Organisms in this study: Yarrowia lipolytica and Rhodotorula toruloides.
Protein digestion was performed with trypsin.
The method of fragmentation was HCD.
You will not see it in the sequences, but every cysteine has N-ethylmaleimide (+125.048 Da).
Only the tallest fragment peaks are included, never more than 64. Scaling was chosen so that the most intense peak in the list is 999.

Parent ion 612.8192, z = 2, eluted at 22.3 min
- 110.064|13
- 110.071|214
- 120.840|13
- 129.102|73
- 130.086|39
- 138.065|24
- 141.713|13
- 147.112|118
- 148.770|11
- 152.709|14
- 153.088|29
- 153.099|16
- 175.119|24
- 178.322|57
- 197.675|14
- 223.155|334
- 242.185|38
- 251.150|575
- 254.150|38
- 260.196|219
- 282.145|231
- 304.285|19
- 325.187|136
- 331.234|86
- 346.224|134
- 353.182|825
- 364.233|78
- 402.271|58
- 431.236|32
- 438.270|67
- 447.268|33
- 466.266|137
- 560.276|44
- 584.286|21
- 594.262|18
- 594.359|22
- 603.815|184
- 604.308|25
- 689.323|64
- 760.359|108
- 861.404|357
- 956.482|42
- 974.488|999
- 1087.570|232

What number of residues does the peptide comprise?
It has 10 residues.

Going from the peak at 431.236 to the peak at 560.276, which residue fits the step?
The step is 129.040; glutamate (E) has residue mass 129.043 and matches it.

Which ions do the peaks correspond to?
974.488,y8+
251.150,b2+
861.404,y7+
223.155,a2+
1087.570,y9+
110.071,immonium H
603.815,precursor-H2O++
346.224,b3-H2O+
760.359,y6+
364.233,b3+
689.323,y5+
560.276,y4+
956.482,y8-H2O+
447.268,b4-H2O+
431.236,y3+
604.308,precursor-NH3++
175.119,y1+

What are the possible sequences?
HLLTAEEQQR (confident, 99%)